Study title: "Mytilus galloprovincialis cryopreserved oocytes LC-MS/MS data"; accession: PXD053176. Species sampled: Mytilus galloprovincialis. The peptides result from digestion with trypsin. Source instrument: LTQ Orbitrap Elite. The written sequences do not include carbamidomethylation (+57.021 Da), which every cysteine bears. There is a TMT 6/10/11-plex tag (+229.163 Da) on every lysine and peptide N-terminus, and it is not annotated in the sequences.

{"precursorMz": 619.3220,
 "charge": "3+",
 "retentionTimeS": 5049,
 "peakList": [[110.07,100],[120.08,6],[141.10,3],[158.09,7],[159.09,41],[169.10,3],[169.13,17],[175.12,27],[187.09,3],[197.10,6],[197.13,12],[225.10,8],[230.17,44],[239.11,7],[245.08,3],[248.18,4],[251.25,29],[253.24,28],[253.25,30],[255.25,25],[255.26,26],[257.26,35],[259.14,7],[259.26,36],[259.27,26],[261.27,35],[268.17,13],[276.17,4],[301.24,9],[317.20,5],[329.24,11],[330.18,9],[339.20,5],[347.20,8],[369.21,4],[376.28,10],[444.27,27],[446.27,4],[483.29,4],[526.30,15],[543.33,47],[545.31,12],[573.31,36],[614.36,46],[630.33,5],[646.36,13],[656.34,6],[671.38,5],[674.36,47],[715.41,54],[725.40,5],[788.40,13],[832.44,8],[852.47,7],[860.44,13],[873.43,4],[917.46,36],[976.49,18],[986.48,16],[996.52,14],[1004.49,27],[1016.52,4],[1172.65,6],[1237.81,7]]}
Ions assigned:
immonium H 110.07
int(AP-CO) 141.10
y(1)-NH3 158.09
immonium W 159.09
int(AP) 169.10
int(PV-CO) 169.13
y(1) 175.12
int(SH-CO) 197.10
int(PV) 197.13
int(SH) 225.10
cleaved tag 230.17
int(HT) 239.11
int(DE) 245.08
y(2)-NH3 259.14
int(APV) 268.17
y(2) 276.17
a(1) 301.24
b(1) 329.24
y(3)-NH3 330.18
int(APVA) 339.20
y(3) 347.20
int(TAPV) 369.21
b(2) 444.27
y(4) 446.27
y(5)-NH3 526.30
y(5) 543.33
a(3) 545.31
b(3) 573.31
y(6) 614.36
a(4) 646.36
b(4)-H2O 656.34
b(4) 674.36
y(7) 715.41
a(5) 832.44
y(8) 852.47
b(5) 860.44
b(6) 917.46
a(7) 976.49
b(7)-H2O 986.48
y(10) 996.52
b(7) 1004.49
Ranking: {"VDETWGSHTAPVATR": "99%"}
Modifications: only the fixed ones | Formula: C78[13C]4H127N22[15N]O26 | Theoretical neutral mass: 1854.9427 Da | Precursor error: +0.8 ppm | Backbone bonds with an ion: 14 of 14 | Protein's organism: Mytilus galloprovincialis | Observed mass: 1854.944 Da | Residues the ladder does not order: none